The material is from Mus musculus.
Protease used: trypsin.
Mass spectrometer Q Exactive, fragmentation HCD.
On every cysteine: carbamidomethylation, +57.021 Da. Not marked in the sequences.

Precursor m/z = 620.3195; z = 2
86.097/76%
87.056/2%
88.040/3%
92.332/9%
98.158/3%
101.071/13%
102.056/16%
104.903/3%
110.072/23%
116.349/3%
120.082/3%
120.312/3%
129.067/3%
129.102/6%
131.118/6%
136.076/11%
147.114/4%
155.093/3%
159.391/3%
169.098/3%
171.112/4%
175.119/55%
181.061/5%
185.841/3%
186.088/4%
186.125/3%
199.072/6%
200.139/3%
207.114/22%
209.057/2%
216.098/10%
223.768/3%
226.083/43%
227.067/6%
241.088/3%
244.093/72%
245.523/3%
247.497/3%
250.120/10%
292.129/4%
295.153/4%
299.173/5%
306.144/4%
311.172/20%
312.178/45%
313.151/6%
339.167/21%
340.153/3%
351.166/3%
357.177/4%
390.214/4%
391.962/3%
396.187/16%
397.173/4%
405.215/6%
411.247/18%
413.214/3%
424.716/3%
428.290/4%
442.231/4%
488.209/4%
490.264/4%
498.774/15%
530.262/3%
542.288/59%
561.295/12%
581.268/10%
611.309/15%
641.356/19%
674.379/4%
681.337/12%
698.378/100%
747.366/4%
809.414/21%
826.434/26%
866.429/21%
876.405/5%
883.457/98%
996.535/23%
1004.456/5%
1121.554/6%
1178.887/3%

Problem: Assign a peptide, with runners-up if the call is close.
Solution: {"ENLGQGVMVHR": "99%"}

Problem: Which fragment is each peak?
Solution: 175.119 [y(1)]; 312.178 [y(2)]; 411.247 [y(3)]; 542.288 [y(4)]; 641.356 [y(5)]; 698.378 [y(6)]; 826.434 [y(7)]; 883.457 [y(8)]; 442.231 [y(8)++]; 996.535 [y(9)]; 498.774 [y(9)++]; 244.093 [b(2)]; 357.177 [b(3)]; 295.153 [y(2)-NH3]; 809.414 [y(7)-NH3]; 866.429 [y(8)-NH3]; 490.264 [y(9)-NH3++]; 226.083 [b(2)-H2O]; 227.067 [b(2)-NH3]; 339.167 [b(3)-H2O]; 340.153 [b(3)-NH3]; 396.187 [b(4)-H2O]; 397.173 [b(4)-NH3]; 581.268 [b(6)-H2O]; 102.056 [a(1)]; 216.098 [a(2)]; 611.309 [p-H2O++]; 171.112 [internal LG]; 186.088 [internal GQ]; 299.173 [internal LGQ]; 413.214 [internal NLGQ]; 86.097 [imm. L/I]; 87.056 [imm. N]; 101.071 [imm. Q]; 110.072 [imm. H]